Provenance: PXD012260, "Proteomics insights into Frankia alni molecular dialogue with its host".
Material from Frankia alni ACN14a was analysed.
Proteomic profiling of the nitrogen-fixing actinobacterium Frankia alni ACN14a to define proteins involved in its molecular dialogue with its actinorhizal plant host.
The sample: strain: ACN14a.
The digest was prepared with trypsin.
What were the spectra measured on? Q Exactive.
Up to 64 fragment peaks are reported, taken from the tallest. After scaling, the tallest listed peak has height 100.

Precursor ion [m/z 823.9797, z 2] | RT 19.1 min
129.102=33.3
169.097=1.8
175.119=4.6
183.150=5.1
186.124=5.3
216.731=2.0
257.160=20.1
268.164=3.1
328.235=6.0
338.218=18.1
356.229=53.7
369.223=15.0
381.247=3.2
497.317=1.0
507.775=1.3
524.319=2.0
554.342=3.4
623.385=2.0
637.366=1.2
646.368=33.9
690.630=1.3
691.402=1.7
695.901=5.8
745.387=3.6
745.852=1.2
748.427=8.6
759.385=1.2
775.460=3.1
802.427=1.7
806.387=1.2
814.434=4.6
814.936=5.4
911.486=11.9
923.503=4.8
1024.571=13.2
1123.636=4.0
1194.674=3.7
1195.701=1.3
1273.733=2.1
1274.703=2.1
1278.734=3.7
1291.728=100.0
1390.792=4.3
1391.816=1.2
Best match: AGKVPAVLYGHGKPPR
Posterior probability: 0.99
Precursor mass error: +1.9 ppm
Cleavages seen: 12 of 15
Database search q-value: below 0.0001
Protein's organism: Frankia alni
Order not shown by the fragments: A1-K3
Annotation:
- int(PA), 169.10
- y1+, 175.12
- int(GK), 186.12
- b3+, 257.16
- int(VPA), 268.16
- a4+, 328.24
- b4-H2O+, 338.22
- b4+, 356.23
- y3+, 369.22
- int(PAVL), 381.25
- y4+, 497.32
- b6+, 524.32
- y5+, 554.34
- b7+, 623.39
- y12++, 646.37
- y6+, 691.40
- y13++, 695.90
- y7+, 748.43
- y8+, 911.49
- y9+, 1024.57
- y10+, 1123.64
- y11+, 1194.67
- y12-NH3+, 1274.70
- b13+, 1278.73
- y12+, 1291.73
- y13+, 1390.79